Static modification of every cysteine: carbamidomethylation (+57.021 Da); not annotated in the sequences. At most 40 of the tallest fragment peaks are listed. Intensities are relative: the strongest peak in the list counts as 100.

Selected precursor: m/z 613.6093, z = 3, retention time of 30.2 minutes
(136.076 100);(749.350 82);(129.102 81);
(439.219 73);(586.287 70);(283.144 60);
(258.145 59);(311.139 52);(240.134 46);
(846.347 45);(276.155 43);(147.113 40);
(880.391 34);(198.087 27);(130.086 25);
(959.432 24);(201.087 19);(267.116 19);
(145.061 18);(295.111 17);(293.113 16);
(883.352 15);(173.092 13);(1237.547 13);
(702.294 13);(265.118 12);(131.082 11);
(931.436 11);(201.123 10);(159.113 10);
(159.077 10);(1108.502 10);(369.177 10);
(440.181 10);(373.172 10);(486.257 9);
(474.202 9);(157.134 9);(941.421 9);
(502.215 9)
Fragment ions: 136.076 [imm Y], 749.350 [y5], 129.102 [y1-H2O], 439.219 [y3], 586.287 [y4], 283.144 [YF-CO internal], 258.145 [y2-H2O], 311.139 [YF internal], 846.347 [b8], 276.155 [y2], 147.113 [y1], 880.391 [y6], 198.087 [b3-H2O], 130.086 [y1-NH3], 959.432 [b9], 201.087 [AE internal], 267.116 [MY-CO internal], 145.061 [b2], 295.111 [MY internal], 293.113 [YE internal], 173.092 [AE-CO internal], 1237.547 [y9], 265.118 [YE-CO internal], 131.082 [SA-CO internal], 931.436 [a9], 159.077 [SA internal], 1108.502 [y8], 440.181 [FYE internal], 373.172 [KED internal], 486.257 [KEDL internal], 474.202 [YFY internal], 941.421 [b9-H2O], 502.215 [EKED internal]
Top hit: GSAEEKEDLMYFYEK (99%)
Molecular formula: C82H119N17O29S
Calculated monoisotopic mass: 1837.8080 Da
Intensity explained: 90%
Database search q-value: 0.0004
Residues the ladder does not order: G1-S2, A3-K6

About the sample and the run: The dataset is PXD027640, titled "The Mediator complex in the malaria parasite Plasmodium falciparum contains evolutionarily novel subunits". The analysed material came from Plasmodium falciparum 3D7. The study asks whether Plasmodium falciparum has a Mediator complex. It identifies interaction partners of the conserved Mediator subunit PfMed31 by co-immunoprecipitation of HA-tagged PfMed31 from parasites, followed by mass spectrometry. Only one pull-down run is deposited. The sample: strain: 3D7; genotype: PfMed31 HA-tagged; treatment: bait: PfMed31-HA. Enzyme used for proteolysis: trypsin. The peptides were measured on Q Exactive.